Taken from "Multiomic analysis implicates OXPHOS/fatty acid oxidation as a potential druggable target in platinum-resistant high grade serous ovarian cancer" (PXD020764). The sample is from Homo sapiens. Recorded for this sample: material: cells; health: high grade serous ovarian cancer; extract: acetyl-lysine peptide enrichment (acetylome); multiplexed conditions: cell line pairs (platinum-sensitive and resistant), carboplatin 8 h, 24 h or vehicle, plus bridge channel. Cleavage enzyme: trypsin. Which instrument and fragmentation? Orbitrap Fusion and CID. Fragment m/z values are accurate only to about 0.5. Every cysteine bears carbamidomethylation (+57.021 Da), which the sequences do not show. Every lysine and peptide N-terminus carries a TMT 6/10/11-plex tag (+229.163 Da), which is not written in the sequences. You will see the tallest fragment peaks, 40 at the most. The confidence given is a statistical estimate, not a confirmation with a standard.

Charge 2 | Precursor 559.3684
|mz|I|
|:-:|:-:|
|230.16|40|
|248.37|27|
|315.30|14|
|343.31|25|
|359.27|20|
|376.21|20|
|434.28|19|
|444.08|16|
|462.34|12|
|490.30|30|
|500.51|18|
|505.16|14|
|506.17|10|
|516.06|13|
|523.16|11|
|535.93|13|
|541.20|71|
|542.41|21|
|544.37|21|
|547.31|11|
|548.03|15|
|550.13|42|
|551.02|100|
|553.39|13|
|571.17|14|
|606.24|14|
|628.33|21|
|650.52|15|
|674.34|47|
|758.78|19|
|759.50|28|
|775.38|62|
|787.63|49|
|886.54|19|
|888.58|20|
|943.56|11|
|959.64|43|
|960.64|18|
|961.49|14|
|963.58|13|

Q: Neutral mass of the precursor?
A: Multiplying (m/z − 1.00728) by 2 gives a neutral mass of 1116.722 Da.

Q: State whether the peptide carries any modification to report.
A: No, none to report.

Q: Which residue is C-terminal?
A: R, that is, arginine.

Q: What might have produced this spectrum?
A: LFAIIVGR
Chance of being right: 0.99

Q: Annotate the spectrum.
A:
* 343.31 = b1
* 462.34 = a2
* 490.30 = b2
* 550.13 = parent-H2O 2+
* 628.33 = y6
* 674.34 = b4
* 759.50 = a5
* 775.38 = y7
* 787.63 = b5
* 886.54 = b6
* 943.56 = b7

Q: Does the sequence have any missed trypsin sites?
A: Zero.

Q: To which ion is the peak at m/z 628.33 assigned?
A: The ion y6 accounts for m/z 628.33: the last 6 residues (AIIVGR), charge 1+.

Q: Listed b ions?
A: b1, b2, b4, b5, b6 and b7.

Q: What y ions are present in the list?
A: y6 and y7.